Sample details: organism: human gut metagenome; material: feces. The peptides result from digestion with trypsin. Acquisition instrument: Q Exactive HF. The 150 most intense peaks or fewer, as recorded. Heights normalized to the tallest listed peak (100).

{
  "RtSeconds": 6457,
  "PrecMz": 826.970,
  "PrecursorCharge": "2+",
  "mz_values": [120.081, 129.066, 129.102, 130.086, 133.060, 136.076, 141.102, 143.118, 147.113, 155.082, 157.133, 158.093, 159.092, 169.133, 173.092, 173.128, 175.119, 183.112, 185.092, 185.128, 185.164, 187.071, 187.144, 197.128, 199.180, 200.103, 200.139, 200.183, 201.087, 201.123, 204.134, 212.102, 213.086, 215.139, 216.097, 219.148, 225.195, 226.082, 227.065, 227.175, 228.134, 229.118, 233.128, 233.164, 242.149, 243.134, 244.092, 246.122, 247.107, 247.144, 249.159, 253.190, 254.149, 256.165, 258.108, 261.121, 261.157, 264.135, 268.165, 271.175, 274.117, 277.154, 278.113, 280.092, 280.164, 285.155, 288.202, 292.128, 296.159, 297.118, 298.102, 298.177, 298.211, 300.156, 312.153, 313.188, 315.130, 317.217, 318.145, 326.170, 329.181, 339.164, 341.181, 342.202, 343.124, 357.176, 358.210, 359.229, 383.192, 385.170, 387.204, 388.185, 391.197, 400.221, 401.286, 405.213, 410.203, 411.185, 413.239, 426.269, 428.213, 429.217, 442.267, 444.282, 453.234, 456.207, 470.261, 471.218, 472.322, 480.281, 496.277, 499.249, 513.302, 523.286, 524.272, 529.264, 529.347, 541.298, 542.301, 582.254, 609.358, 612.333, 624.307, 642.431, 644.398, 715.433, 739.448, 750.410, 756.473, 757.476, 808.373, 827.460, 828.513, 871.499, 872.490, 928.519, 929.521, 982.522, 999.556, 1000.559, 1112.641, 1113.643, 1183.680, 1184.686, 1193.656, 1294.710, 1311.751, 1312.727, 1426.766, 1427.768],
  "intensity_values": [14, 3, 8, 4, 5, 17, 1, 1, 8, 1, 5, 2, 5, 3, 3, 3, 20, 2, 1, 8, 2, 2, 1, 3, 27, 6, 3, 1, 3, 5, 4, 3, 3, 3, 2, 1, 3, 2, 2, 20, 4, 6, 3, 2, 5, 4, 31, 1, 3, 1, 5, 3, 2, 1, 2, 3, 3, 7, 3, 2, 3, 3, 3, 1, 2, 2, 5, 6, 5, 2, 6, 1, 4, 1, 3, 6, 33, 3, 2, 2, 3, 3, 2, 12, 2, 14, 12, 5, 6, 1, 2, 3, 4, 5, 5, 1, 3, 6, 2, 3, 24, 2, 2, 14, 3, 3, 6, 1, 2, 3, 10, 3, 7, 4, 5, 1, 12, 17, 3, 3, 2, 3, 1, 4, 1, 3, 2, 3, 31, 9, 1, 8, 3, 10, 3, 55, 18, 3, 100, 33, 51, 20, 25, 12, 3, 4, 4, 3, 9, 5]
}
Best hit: no confident match
Measured neutral mass: 1651.925 Da